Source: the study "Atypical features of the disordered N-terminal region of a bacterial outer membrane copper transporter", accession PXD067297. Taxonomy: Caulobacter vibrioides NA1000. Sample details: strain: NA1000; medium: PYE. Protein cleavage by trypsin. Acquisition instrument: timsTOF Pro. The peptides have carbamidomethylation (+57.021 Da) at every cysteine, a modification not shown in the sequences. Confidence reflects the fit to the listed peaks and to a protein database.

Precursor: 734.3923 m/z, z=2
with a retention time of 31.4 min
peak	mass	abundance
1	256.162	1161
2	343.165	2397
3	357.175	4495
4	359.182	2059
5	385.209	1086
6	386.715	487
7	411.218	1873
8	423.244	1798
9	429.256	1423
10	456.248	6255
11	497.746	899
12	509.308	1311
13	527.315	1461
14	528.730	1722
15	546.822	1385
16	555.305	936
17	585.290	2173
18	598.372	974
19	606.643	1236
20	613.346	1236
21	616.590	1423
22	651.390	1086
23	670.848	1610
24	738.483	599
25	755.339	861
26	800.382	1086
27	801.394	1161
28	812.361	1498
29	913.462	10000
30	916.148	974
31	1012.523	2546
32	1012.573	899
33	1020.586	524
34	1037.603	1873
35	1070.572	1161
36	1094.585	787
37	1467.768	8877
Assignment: GADLVVLNTCHIR
Estimated confidence: fairly high, 85%
PTMs: only the fixed ones
Molecular formula: C62H106N20O19S
Calculated mass: 1466.7664 Da
Share of listed intensity explained: 53%
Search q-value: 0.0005
Specificity: one end was not made by the enzyme
Residues the ladder does not order: G1-L4, N8-T9, C10-R13
Annotation: 913.46 (y(7)) | 1467.77 (p) | 456.25 (b(5)) | 357.18 (b(4)) | 1012.52 (y(8)) | 585.29 (y(4)) | 527.32 (a(6)) | 800.38 (y(6)) | 555.31 (b(6)) | 1094.59 (y(9)-NH3)